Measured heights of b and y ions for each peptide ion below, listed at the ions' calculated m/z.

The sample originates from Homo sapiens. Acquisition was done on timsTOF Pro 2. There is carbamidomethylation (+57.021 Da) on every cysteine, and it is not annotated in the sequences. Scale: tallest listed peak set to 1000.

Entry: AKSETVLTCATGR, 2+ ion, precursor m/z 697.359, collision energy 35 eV
* 333.188 -> 741 "y3"
* 416.214 -> 74 "b4"
* 517.262 -> 253 "b5"
* 564.256 -> 426 "y5"
* 616.330 -> 204 "b6"
* 665.304 -> 846 "y6"
* 729.414 -> 142 "b7"
* 778.388 -> 1000 "y7"
* 877.456 -> 278 "y8"
* 978.504 -> 494 "y9"
* 1107.546 -> 142 "y10"
* 1194.578 -> 617 "y11"

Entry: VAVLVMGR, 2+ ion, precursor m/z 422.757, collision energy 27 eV
* 232.140 -> 605 "y2"
* 270.181 -> 431 "b3"
* 363.181 -> 569 "y3"
* 462.249 -> 1000 "y4"
* 575.333 -> 486 "y5"
* 674.402 -> 954 "y6"
* 745.439 -> 303 "y7"

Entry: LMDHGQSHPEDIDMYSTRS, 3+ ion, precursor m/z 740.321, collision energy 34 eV
* 360.159 -> 225 "b3"
* 453.698 -> 441 "b8^2"
* 497.218 -> 108 "b4"
* 566.746 -> 423 "b10^2"
* 613.294 -> 324 "y5"
* 624.259 -> 478 "b11^2"
* 657.288 -> 1000 "y11^2"
* 680.801 -> 469 "b12^2"
* 682.298 -> 117 "b6"
* 738.315 -> 198 "b13^2"
* 859.361 -> 541 "y7"
* 861.873 -> 90 "y15^2"
* 906.389 -> 613 "b8"
* 987.916 -> 567 "y17^2"
* 1087.472 -> 198 "y9"
* 1216.515 -> 595 "y10"

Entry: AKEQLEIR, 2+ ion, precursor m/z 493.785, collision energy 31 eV
* 288.203 -> 293 "y2"
* 417.246 -> 773 "y3"
* 457.241 -> 147 "b4"
* 530.330 -> 987 "y4"
* 658.388 -> 1000 "y5"
* 787.431 -> 133 "y6"
* 915.526 -> 467 "y7"

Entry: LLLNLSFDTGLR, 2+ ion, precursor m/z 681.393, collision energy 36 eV
* 227.175 -> 143 "b2"
* 446.272 -> 1000 "y4"
* 454.302 -> 428 "b4"
* 561.299 -> 143 "y5"
* 567.386 -> 143 "b5"
* 708.367 -> 829 "y6"
* 795.400 -> 729 "y7"
* 908.484 -> 700 "y8"
* 1022.527 -> 628 "y9"
* 1135.611 -> 814 "y10"

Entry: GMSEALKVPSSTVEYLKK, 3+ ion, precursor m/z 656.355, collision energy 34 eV
* 275.208 -> 337 "y2"
* 276.101 -> 975 "b3"
* 276.181 -> 725 "y4^2"
* 388.292 -> 288 "y3"
* 440.761 -> 688 "y7^2"
* 457.244 -> 137 "b9^2"
* 476.181 -> 312 "b5"
* 527.793 -> 562 "y9^2"
* 551.355 -> 875 "y4"
* 576.319 -> 875 "y10^2"
* 589.265 -> 475 "b6"
* 625.853 -> 150 "y11^2"
* 644.334 -> 150 "b13^2"
* 680.398 -> 600 "y5"
* 689.901 -> 475 "y12^2"
* 717.360 -> 413 "b7"
* 746.443 -> 125 "y13^2"
* 779.466 -> 137 "y6"
* 781.961 -> 125 "y14^2"
* 816.428 -> 1000 "b8"
* 846.483 -> 312 "y15^2"
* 880.514 -> 800 "y7"
* 889.999 -> 587 "y16^2"
* 967.546 -> 413 "y8"
* 1054.578 -> 125 "y9"
* 1087.545 -> 262 "b11"
* 1151.631 -> 1000 "y10"
* 1250.699 -> 275 "y11"
* 1378.794 -> 262 "y12"

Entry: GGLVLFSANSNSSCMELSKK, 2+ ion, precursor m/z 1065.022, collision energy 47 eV
* 327.203 -> 593 "b4"
* 440.287 -> 169 "b5"
* 475.324 -> 491 "y4"
* 587.355 -> 1000 "b6"
* 1270.577 -> 254 "y11"
* 1384.620 -> 390 "y12"
* 1455.657 -> 441 "y13"
* 1542.689 -> 542 "y14"

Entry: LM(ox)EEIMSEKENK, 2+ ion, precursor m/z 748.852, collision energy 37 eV
* 261.127 -> 395 "b2"
* 261.156 -> 631 "y2"
* 390.169 -> 553 "b3"
* 390.198 -> 1000 "y3"
* 518.293 -> 395 "y4"
* 519.212 -> 263 "b4"
* 632.296 -> 132 "b5"
* 647.336 -> 592 "y5"
* 734.368 -> 684 "y6"
* 763.336 -> 145 "b6"
* 850.369 -> 368 "b7"
* 865.408 -> 908 "y7"
* 978.492 -> 619 "y8"
* 1107.506 -> 750 "b9"
* 1107.535 -> 474 "y9"
* 1236.549 -> 605 "b10"
* 1236.578 -> 500 "y10"
* 1350.592 -> 158 "b11"
* 1383.613 -> 460 "y11"

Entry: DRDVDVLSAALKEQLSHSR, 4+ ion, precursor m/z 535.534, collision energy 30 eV
* 243.625 -> 67 "y4^2"
* 272.135 -> 31 "b2"
* 300.167 -> 23 "y5^2"
* 301.132 -> 167 "b5^2"
* 387.162 -> 83 "b3"
* 399.210 -> 69 "y3"
* 450.725 -> 56 "b8^2"
* 486.231 -> 150 "b4"
* 486.242 -> 137 "y4"
* 486.243 -> 52 "b9^2"
* 492.765 -> 173 "y8^2"
* 549.307 -> 158 "y9^2"
* 584.825 -> 21 "y10^2"
* 599.326 -> 25 "y5"
* 601.258 -> 1000 "b5"
* 663.860 -> 144 "y12^2"
* 700.326 -> 171 "b6"
* 720.402 -> 23 "y13^2"
* 727.385 -> 131 "y6"
* 813.410 -> 48 "b7"
* 856.427 -> 129 "y7"
* 900.442 -> 48 "b8"
* 984.522 -> 62 "y8"
* 1097.606 -> 58 "y9"
* 1239.680 -> 21 "y11"

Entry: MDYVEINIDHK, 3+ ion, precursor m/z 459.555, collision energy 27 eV
* 247.075 -> 368 "b2"
* 284.172 -> 838 "y2"
* 399.199 -> 353 "y3"
* 410.138 -> 765 "b3"
* 484.264 -> 397 "y8^2"
* 512.283 -> 397 "y4"
* 626.326 -> 632 "y5"
* 739.410 -> 368 "y6"
* 868.452 -> 632 "y7"
* 967.521 -> 1000 "y8"